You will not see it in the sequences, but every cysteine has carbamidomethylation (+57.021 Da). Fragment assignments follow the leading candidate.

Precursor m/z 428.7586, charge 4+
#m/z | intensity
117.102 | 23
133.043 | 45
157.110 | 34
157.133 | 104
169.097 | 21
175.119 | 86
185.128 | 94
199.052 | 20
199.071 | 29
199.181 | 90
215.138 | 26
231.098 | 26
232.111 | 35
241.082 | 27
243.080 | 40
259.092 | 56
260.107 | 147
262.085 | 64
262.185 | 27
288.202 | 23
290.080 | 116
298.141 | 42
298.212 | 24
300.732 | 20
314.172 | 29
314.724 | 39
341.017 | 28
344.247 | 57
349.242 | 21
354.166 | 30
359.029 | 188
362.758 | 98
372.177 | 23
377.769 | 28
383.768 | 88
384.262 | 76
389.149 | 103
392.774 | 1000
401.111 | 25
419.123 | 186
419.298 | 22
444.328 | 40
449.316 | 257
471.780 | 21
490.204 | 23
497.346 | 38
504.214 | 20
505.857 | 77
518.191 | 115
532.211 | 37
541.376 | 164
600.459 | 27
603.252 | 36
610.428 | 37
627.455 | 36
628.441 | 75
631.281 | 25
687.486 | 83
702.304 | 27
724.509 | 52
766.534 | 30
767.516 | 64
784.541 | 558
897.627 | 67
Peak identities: 133.04 = imm(C(cam)), 157.11 = y1-H2O, 157.13 = IA-CO internal, 175.12 = y1, 185.13 = IA internal, 231.10 = EE-CO internal, 232.11 = a2, 241.08 = EE-H2O internal, 259.09 = EE internal, 260.11 = b2, 262.09 = CE-CO internal, 262.19 = y6^3, 288.20 = y2, 290.08 = CE internal, 298.21 = IAI internal, 300.73 = y4^2, 314.17 = EIA internal, 344.25 = y5^2, 354.17 = EEI-H2O internal, 372.18 = EEI internal, 383.77 = y6-H2O^2, 384.26 = y6-NH3^2, 389.15 = b3, 392.77 = y6^2, 401.11 = CEE-H2O internal, 419.12 = CEE internal, 444.33 = y3, 449.32 = y7^2, 497.35 = y8-NH3^2, 505.86 = y8^2, 518.19 = b4, 532.21 = CEEI internal, 541.38 = y9^2, 600.46 = y4, 610.43 = PSK[+28.0313]K[+28.0313]L internal, 631.28 = b5, 687.49 = y5, 766.53 = y6-H2O, 767.52 = y6-NH3, 784.54 = y6, 897.63 = y7
First choice: VCEEIAIIPSK[+28.0313]K[+28.0313]LR - 0.90
Mods: dimethylation on K11 and dimethylation on K12; Formula: C77H138N20O21S; Calculated mass: 1711.0066 Da; Bonds covered: 12 of 13; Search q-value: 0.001; Source protein: Small ribosomal subunit protein eS17 (Rps17, P63276); Position in protein: 34-47; Observed mass: 1711.005 Da; Order taken from the database: V1-C2

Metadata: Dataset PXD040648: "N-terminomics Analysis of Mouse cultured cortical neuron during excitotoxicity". Organism: Mus musculus. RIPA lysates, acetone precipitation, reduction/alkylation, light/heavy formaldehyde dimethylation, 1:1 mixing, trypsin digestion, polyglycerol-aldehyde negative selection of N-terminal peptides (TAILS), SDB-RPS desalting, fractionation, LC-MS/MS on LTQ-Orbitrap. The sample: strain: C57BL/6; material: primary cortical neurons (embryonic, 7 days in vitro); medium: neurobasal medium with B27; extract: N-terminal peptide enrichment (TAILS); fraction: fraction 2. The protein sample was treated with trypsin for digestion. Instrument and fragmentation method: LTQ Orbitrap, HCD.